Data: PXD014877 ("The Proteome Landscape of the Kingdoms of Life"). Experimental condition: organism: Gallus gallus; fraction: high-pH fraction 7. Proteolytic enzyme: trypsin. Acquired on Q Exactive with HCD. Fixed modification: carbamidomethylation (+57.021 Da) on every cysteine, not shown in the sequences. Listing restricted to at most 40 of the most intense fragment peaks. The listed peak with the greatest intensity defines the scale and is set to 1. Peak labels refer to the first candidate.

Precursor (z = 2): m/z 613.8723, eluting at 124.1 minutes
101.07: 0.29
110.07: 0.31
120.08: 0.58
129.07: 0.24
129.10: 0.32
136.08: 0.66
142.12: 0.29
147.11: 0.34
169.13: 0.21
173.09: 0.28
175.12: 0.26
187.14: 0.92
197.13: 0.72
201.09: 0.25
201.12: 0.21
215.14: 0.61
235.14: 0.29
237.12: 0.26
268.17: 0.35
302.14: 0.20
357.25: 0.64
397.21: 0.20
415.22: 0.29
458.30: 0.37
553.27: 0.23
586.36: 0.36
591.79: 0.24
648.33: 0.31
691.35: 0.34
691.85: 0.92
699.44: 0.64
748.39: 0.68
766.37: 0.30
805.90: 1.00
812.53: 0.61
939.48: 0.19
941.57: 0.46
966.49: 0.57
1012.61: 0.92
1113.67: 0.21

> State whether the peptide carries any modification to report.
No, none to report.

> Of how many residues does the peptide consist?
The peptide is 11 residues long.

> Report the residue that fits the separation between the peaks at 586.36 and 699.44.
Measured gap 113.08 versus residue mass 113.08: a match to leucine or isoleucine (L/I).

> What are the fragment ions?
147.11: y1 +K; 357.25: y3 +PL; 458.30: y4 +T; 586.36: y5 +Q; 699.44: y6 +I; 812.53: y7 +L; 941.57: y8 +E; 1012.61: y9 +A; 215.14: b2 +LT; 415.22: b4 +AE; 129.10: y1-H2O; 197.13: b2-H2O; 268.17: b3-H2O; 397.21: b4-H2O; 187.14: a2; 173.09: internal TA; 201.09: internal AE; 302.14: internal TAE; 101.07: imm Q

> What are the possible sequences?
LTAELIQTPLK (firm)

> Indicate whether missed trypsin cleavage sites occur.
No missed sites.